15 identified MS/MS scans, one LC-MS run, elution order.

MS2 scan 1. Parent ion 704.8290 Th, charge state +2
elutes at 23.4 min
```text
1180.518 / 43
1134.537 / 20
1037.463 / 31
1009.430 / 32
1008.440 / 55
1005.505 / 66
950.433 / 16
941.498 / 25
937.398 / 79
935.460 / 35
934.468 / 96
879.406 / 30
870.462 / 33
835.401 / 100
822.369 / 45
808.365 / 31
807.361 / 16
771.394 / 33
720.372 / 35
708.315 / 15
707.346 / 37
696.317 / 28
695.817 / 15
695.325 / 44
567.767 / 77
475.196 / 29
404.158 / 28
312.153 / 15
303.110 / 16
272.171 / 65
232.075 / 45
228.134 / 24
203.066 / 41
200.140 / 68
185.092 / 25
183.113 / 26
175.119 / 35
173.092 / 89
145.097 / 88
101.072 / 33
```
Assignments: {"y6": 720.372, "y7 +D": 835.401, "y8 +V": 934.468, "y9 +A": 1005.505, "b2 +TA": 173.092, "b4 +CQ": 404.158, "b5 +A": 475.196, "a2": 145.097, "prec-17^2": 696.317, "internal-ACQ": 303.110, "imm. Q": 101.072}
Candidate: TACQAVDANM[+15.9949]LQK, 0.90
Protein match: TRAP dicarboxylate transporter-DctP subunit (Pden_1563, A1B2B9)

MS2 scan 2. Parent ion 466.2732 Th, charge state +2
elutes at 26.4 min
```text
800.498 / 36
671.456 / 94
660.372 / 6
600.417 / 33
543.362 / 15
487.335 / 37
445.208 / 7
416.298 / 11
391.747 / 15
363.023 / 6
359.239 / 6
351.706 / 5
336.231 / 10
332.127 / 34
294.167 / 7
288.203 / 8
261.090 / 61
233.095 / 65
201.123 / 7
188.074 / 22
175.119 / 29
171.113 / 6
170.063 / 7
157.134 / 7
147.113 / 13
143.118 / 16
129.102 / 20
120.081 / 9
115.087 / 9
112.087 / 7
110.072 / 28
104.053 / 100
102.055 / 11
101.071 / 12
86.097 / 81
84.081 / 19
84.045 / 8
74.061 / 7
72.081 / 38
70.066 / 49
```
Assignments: {"y1 +K": 147.113, "y3 +LR": 416.298, "y4 +A": 487.335, "y5 +L": 600.417, "y6 +A": 671.456, "y6^2": 336.231, "y7 +E": 800.498, "b2 +ME": 261.090, "b3 +A": 332.127, "b4 +L": 445.208, "y1-18": 129.102, "y7-18^2": 391.747, "a2": 233.095, "imm. E-18": 84.045, "imm. K-17": 84.081, "imm. L/I": 86.097, "imm. E": 102.055, "imm. M": 104.053, "imm. R-17": 112.087}
Candidate: MEALALRK, 0.99
Formula: C40H74N12O11S; Protein match: Outer membrane protein assembly factor BamA (bamA, A1B971); Stretches of unproven order: L6-R7

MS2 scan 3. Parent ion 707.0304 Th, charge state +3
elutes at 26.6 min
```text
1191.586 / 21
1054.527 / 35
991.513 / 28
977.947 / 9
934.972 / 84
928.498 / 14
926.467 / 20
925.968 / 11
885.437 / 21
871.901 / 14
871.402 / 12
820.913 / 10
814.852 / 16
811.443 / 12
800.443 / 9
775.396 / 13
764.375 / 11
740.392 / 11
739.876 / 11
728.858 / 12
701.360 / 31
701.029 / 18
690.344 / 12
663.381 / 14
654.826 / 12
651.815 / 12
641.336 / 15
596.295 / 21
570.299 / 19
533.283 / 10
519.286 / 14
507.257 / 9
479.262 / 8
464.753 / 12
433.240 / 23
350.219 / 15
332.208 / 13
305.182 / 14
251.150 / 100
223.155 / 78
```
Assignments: {"y3 +TGK": 305.182, "y5 +GA": 433.240, "y6 +H": 570.299, "y7 +A": 641.336, "y9 +AV": 811.443, "y10 +D": 926.467, "y12 +GA": 1054.527, "y13 +H": 1191.586, "y13^2": 596.295, "y15^2 +HQ": 728.858, "y16^2 +A": 764.375, "y17^2 +I": 820.913, "y18^2 +E": 885.437, "y19^2 +V": 934.972, "y20^2 +L": 991.513, "b2 +HL": 251.150, "b3 +V": 350.219, "b4 +E": 479.262, "b6 +IA": 663.381, "b7 +H": 800.443, "b8 +Q": 928.498, "b8^2": 464.753, "b9^2 +H": 533.283, "b12^2 +GAD": 654.826, "b13^2 +A": 690.344, "b14^2 +V": 739.876, "b15^2 +A": 775.396, "y14-17^2": 651.815, "y19-18^2": 925.968, "b3-18": 332.208, "a2": 223.155, "prec-18^3": 701.029, "prec-17^3": 701.360}
Candidate: HLVEIAHQHGADAVAHGATGK, 0.99
Formula: C91H143N31O28; Protein match: Argininosuccinate synthase (argG, A1AZB7); Stretches of unproven order: G10-A11, G17-A18, T19-K21

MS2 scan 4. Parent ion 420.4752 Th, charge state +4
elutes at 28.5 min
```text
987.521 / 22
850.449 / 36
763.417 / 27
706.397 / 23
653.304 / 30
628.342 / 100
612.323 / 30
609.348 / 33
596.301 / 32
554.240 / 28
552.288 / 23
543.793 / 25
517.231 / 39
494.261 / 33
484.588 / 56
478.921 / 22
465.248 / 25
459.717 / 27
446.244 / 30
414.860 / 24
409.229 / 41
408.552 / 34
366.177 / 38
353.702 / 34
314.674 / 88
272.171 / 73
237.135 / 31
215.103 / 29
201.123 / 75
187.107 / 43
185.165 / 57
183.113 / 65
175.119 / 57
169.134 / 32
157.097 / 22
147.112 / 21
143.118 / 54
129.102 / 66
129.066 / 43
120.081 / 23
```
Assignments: {"y1 +R": 175.119, "y2 +P": 272.171, "y3 +H": 409.229, "y5 +SL": 609.348, "y6 +P": 706.397, "y6^2": 353.702, "y7 +G": 763.417, "y8 +S": 850.449, "y9 +H": 987.521, "y9^2": 494.261, "y10^2 +V": 543.793, "y11^2 +H": 612.323, "y11^3": 408.552, "y12^3 +L": 446.244, "y13^3 +D": 484.588, "b2 +GA": 129.066, "internal-DLH": 366.177, "internal-VDLH": 465.248}
Candidate: GAVDLHVHSGPSLHPR, 0.99
Formula: C73H115N25O21; Protein match: Cytosolic protein (Pden_3484, A1B7R0); Stretches of unproven order: G1-A2, S12-L13

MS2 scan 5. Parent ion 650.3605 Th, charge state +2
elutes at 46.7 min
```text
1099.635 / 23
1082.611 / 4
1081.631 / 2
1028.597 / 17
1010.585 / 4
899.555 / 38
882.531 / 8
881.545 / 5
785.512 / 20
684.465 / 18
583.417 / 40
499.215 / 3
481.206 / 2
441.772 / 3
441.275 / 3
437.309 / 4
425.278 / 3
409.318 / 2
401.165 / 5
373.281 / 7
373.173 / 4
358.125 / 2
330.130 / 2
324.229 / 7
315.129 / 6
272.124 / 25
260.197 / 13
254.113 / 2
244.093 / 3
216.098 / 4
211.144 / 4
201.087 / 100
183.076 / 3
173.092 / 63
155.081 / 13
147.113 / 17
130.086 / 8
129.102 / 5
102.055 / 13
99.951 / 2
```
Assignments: {"y1 +K": 147.113, "y2 +I": 260.197, "y3 +L": 373.281, "y5 +PL": 583.417, "y6 +T": 684.465, "y7 +T": 785.512, "y8 +N": 899.555, "y9 +E": 1028.597, "y10 +A": 1099.635, "b2 +AE": 201.087, "b3 +A": 272.124, "b4 +E": 401.165, "y1-18": 129.102, "y1-17": 130.086, "y8-18": 881.545, "y8-17": 882.531, "y8-18^2": 441.275, "y8-17^2": 441.772, "y9-18": 1010.585, "y10-18": 1081.631, "y10-17": 1082.611, "b2-18": 183.076, "b3-18": 254.113, "a2": 173.092, "a4": 373.173, "internal-PL": 211.144, "internal-NT": 216.098, "internal-EN": 244.093, "internal-AEN": 315.129, "internal-PLL": 324.229, "internal-EAE": 330.130, "internal-TPLL": 425.278, "internal-PLLI": 437.309, "imm. E": 102.055}
Candidate: AEAENTTPLLIK, 0.99
Formula: C57H98N14O20; Protein match: Polyhydroxyalkonate synthesis repressor, PhaR (Pden_0960, A1B0M7); Stretches of unproven order: A1-E2, P8-L9

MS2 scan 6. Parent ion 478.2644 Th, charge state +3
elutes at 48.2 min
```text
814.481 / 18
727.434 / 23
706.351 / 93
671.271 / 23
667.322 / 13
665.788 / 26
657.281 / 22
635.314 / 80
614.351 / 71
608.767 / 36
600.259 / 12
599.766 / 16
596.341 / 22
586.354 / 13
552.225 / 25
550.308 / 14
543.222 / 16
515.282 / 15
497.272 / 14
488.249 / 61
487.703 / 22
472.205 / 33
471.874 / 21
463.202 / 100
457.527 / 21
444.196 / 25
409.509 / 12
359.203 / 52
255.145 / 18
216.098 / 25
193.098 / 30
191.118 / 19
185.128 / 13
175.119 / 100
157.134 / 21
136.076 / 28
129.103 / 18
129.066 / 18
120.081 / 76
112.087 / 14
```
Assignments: {"y1 +R": 175.119, "y3 +SP": 359.203, "y4 +E": 488.249, "y5 +F": 635.314, "y6 +A": 706.351, "b5": 515.282, "b6 +V": 614.351, "b7 +I": 727.434, "y2-17": 255.145, "b5-18": 497.272, "b6-18": 596.341, "a6": 586.354, "internal-IA-28": 157.134, "internal-IA": 185.128, "imm. R-17": 112.087, "imm. F": 120.081}
Candidate: KVDATVIAFESPR, 0.99
Formula: C64H105N17O20; Protein match: Ribosomal RNA small subunit methyltransferase I (rsmI, A1B930); Stretches of unproven order: K1-T5, S11-P12

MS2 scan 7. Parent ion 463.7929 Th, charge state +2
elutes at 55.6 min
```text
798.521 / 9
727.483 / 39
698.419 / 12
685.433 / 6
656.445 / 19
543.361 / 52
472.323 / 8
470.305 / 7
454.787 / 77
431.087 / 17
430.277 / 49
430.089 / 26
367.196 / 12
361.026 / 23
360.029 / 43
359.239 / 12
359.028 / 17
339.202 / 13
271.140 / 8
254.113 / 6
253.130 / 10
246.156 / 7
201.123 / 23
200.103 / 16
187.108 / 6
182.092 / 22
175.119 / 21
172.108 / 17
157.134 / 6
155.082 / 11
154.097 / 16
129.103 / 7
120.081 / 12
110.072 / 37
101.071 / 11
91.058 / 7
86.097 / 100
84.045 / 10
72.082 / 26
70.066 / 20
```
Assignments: {"y1 +R": 175.119, "y2 +A": 246.156, "y3 +L": 359.239, "y4 +A": 430.277, "y5 +L": 543.361, "y6 +L": 656.445, "y7 +A": 727.483, "y8 +A": 798.521, "b2 +QA": 200.103, "b3 +A": 271.140, "b2-18": 182.092, "b3-18": 253.130, "b3-17": 254.113, "b4-17": 367.196, "a1": 101.071, "a2": 172.108, "prec-18^2": 454.787, "imm. Q-17": 84.045, "imm. L/I": 86.097}
Candidate: QAALLALAR, 0.99
Formula: C41H75N13O11; Protein match: OmpA/MotB domain protein (Pden_1404, A1B1W1); Stretches of unproven order: none

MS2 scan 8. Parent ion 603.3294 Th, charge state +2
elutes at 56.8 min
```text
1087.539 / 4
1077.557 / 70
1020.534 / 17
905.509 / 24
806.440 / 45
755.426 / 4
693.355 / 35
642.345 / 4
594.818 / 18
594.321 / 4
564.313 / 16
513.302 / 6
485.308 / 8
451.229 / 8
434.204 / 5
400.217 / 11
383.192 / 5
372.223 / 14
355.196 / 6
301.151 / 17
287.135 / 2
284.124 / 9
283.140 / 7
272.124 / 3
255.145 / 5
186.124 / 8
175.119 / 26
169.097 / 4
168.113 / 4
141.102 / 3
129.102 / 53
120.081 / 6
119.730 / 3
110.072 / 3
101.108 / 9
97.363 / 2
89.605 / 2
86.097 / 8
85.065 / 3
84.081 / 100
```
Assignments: {"y1 +R": 175.119, "y3 +FE": 451.229, "y4 +I": 564.313, "y5 +E": 693.355, "y6 +I": 806.440, "y7 +V": 905.509, "y8 +D": 1020.534, "y9 +G": 1077.557, "b2 +KG": 186.124, "b3 +D": 301.151, "b4 +V": 400.217, "b5 +I": 513.302, "b6 +E": 642.345, "b7 +I": 755.426, "y2-17": 287.135, "y3-17": 434.204, "b2-18": 168.113, "b2-17": 169.097, "b3-18": 283.140, "b3-17": 284.124, "b4-17": 383.192, "a1": 101.108, "a4": 372.223, "a5": 485.308, "prec-18^2": 594.321, "prec-17^2": 594.818, "internal-GDV": 272.124, "imm. K-17": 84.081, "imm. L/I": 86.097, "imm. F": 120.081}
Candidate: KGDVIEIFER, 0.99
Formula: C54H88N14O17; Protein match: Translation initiation factor IF-2 (infB, A1B587); Stretches of unproven order: F8-E9

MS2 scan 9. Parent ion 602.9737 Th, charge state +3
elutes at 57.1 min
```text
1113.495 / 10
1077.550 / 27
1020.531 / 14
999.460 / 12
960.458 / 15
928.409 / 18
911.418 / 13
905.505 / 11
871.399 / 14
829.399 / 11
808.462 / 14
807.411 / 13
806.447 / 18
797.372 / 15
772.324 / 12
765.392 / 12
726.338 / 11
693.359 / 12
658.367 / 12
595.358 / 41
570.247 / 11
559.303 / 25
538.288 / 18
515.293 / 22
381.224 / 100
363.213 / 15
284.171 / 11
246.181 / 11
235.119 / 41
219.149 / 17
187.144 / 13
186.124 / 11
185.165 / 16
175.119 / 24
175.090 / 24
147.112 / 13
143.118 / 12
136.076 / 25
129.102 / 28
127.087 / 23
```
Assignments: {"y1 +K": 147.112, "y2 +H": 284.171, "y3 +P": 381.224, "y5 +TI": 595.358, "y7 +NV": 808.462, "b7": 772.324, "b8 +V": 871.399, "b9 +G": 928.409, "b10 +A": 999.460, "b11 +N": 1113.495, "y1-18": 129.102, "y3-18": 363.213, "a2": 175.090, "internal-PHMGF": 570.247}
Candidate: AMPHMGFVGANVTIPHK, 0.99
Formula: C81H127N23O20S2; Protein match: Shikimate dehydrogenase (NADP(+)) (aroE, A1B5V3); Stretches of unproven order: A1-F7, T13-I14
Likely interfering peptide: KGDVIEIFER (2+), giving y1 175.119, b2 186.124, y5 693.359, y7 905.505, y8 1020.531, y9 1077.550

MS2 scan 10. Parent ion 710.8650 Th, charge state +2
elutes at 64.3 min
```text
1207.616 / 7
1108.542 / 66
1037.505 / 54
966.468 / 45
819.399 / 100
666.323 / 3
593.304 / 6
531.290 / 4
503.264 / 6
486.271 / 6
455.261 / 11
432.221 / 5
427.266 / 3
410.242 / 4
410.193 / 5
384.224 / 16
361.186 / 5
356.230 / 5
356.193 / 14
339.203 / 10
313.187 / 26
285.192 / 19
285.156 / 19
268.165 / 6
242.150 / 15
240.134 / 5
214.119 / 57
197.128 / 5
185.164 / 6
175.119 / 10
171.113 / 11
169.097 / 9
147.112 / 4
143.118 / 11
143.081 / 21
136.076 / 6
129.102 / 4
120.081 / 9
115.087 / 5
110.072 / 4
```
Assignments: {"y1 +R": 175.119, "y5": 593.304, "y7 +PE": 819.399, "y8 +F": 966.468, "y9 +A": 1037.505, "y10 +A": 1108.542, "y11 +V": 1207.616, "b2 +AA": 143.081, "b3 +A": 214.119, "b4 +V": 313.187, "b5 +A": 384.224, "b6 +A": 455.261, "a2": 115.087, "a4": 285.192, "a5": 356.230, "a6": 427.266, "internal-AV-28": 143.118, "internal-AV": 171.113, "internal-AAV": 242.150, "imm. F": 120.081}
Candidate: AAAVAAFPEFEAAR, 0.99
Formula: C65H97N17O19; Protein match: Iron-sulfur cluster binding protein (Pden_2925, A1B665); Stretches of unproven order: P8-E9, F10-A13

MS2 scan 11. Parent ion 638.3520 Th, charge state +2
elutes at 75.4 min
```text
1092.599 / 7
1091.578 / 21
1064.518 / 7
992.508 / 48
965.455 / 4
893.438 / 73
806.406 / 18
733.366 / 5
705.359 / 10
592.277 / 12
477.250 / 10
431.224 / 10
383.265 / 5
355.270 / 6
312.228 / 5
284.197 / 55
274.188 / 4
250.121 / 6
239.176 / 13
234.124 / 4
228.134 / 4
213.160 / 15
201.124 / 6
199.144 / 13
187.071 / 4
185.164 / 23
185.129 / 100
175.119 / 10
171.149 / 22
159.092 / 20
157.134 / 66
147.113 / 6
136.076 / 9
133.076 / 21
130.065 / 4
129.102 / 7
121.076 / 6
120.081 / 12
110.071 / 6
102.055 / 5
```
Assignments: {"y1 +K": 147.113, "y2 +C": 250.121, "y4 +NL": 477.250, "y5 +D": 592.277, "y6 +L": 705.359, "y7 +T": 806.406, "y8 +S": 893.438, "y9 +V": 992.508, "y10 +V": 1091.578, "b2 +AL": 185.129, "b3 +V": 284.197, "b4 +V": 383.265, "y1-18": 129.102, "a2": 157.134, "a4": 355.270, "internal-VV-28": 171.149, "internal-LV-28": 185.164, "internal-VV": 199.144, "internal-LV": 213.160, "internal-NL": 228.134, "internal-LVV": 312.228}
Candidate: ALVVSTLDNLCK, 0.90
Protein match: N-acetyl-gamma-glutamyl-phosphate reductase (argC, A1B2K9)

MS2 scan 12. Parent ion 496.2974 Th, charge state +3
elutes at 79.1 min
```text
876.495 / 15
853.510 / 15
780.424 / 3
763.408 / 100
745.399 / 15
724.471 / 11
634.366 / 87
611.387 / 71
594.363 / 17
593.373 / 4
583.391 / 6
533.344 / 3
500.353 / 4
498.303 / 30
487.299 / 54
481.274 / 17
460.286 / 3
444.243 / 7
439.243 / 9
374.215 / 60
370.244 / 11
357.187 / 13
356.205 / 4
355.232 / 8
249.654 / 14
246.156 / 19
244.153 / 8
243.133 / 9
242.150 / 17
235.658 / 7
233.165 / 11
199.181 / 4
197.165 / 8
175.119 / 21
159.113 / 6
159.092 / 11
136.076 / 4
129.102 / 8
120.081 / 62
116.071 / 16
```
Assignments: {"y1 +R": 175.119, "y2 +A": 246.156, "y3 +Q": 374.215, "y4 +I": 487.299, "y4^2": 244.153, "y5 +F": 634.366, "y6 +E": 763.408, "y7 +L": 876.495, "b3 +KQI": 370.244, "b4 +Q": 498.303, "b4^2": 249.654, "b5 +L": 611.387, "b6 +L": 724.471, "b7 +E": 853.510, "y3-18": 356.205, "y3-17": 357.187, "y6-18": 745.399, "b2-18^2": 120.081, "b4-17": 481.274, "b5-18": 593.373, "b5-17": 594.363, "a5": 583.391, "internal-QI": 242.150, "internal-LE": 243.133, "internal-IQL": 355.232}
Candidate: KQIQLLEFIQAR, 0.99
Formula: C68H115N19O18; Protein match: LexA repressor (lexA, A1B3Z0); Stretches of unproven order: K1-I3

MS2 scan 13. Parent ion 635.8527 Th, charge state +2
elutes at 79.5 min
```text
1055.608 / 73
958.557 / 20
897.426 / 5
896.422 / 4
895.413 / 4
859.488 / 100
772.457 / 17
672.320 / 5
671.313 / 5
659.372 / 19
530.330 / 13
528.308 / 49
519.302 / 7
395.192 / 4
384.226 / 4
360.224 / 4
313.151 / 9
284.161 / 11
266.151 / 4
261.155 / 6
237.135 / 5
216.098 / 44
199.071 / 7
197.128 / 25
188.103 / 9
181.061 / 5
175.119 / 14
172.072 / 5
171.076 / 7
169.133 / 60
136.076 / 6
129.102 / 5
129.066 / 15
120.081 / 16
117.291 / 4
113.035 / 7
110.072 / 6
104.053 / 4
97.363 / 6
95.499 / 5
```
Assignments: {"y1 +R": 175.119, "y4 +ELL": 530.330, "y5 +E": 659.372, "y6 +L": 772.457, "y7 +S": 859.488, "y8 +V": 958.557, "y9 +P": 1055.608, "y9^2": 528.308, "b2 +TN": 216.098, "b3 +P": 313.151, "y9-18^2": 519.302, "b2-17": 199.071, "b4-17": 395.192, "a2": 188.103, "internal-PV-28": 169.133, "internal-PV": 197.128, "internal-PVS-18": 266.151, "internal-PVS": 284.161}
Candidate: TNPVSLEELLR, 0.99
Formula: C55H95N15O19; Protein match: GmrSD restriction endonucleases N-terminal domain-containing protein (Pden_1528, A1B284); Stretches of unproven order: T1-N2, E8-L10
Likely interfering peptide: HVTAFDPGAIEMAAMVGGK (3+), giving b2 237.135, y3 261.155, y4 360.224, b6 671.313, b9 896.422

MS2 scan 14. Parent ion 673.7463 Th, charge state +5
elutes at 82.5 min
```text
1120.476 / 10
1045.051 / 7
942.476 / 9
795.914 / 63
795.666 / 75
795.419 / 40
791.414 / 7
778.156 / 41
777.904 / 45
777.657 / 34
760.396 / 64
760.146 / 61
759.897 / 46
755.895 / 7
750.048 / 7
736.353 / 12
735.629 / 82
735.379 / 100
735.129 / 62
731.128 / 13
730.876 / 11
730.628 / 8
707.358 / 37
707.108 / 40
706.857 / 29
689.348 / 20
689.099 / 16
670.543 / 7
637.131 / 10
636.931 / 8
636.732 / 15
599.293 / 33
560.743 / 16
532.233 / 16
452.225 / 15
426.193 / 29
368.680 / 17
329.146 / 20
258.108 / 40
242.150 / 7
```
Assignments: {"y3 +YNR": 452.225, "y4 +F": 599.293, "y5 +H": 736.353, "y5^2": 368.680, "y6^2 +D": 426.193, "y8^2 +PD": 532.233, "y9 +G": 1120.476, "y9^2": 560.743, "y19^3": 750.048, "b3 +GEA": 258.108, "b4 +A": 329.146}
Candidate: GEAAVLAHRPDAMILRPSVIFGPDDHFYNR, 0.90
Formula: C151H230N44O42S; Protein match: NAD-dependent epimerase/dehydratase (Pden_0492, A1AZB0); Stretches of unproven order: G1-A3, V5-D11, A12-F21, P23-D24, Y28-R30

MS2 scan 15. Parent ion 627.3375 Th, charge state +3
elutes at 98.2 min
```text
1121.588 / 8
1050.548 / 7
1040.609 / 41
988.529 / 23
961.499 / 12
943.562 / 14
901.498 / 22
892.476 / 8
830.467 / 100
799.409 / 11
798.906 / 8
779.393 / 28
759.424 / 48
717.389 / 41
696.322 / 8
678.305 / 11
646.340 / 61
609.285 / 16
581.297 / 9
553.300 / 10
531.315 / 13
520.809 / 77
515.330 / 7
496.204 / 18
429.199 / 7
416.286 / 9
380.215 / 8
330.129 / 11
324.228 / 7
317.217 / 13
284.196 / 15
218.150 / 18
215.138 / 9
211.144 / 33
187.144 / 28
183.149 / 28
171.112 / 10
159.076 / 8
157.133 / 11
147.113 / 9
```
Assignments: {"y1 +K": 147.113, "y2 +A": 218.150, "y3 +V": 317.217, "y4 +V": 416.286, "y5 +D": 531.315, "y6 +D": 646.340, "y7 +I": 759.424, "y7^2": 380.215, "y8 +A": 830.467, "y9 +A": 901.498, "y10 +S": 988.529, "y16^2": 798.906, "b2 +LG": 171.112, "b3 +L": 284.196, "b6 +PDG": 553.300, "b8 +PE": 779.393, "b9 +L": 892.476, "b11 +SA": 1050.548, "b12 +A": 1121.588, "b10-18": 961.499, "internal-SA": 159.076, "internal-LP-28": 183.149, "internal-LP": 211.144, "internal-DDV": 330.129, "internal-DDVV": 429.199, "internal-PDGPE": 496.204, "internal-PDGPEL": 609.285, "y16^2 iso1": 799.409}
Candidate: LGLPDGPELSAAIDDVVAK, 0.99
Formula: C83H138N20O29; Protein match: DUF2853 family protein (Pden_2684, A1B5H7); Stretches of unproven order: L1-G2, P4-G6, P7-E8
Likely interfering peptide: TLPLISDILNR (2+), giving b2 215.138, y4 515.330, y6 717.389, y8 943.562, y9 1040.609

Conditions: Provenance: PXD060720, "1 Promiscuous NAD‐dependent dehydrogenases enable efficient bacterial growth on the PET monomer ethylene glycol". Sample origin: Paracoccus denitrificans SD1. The sample: material: cells. The peptides result from digestion with trypsin. MS/MS on Orbitrap Exploris 480, fragmentation by HCD.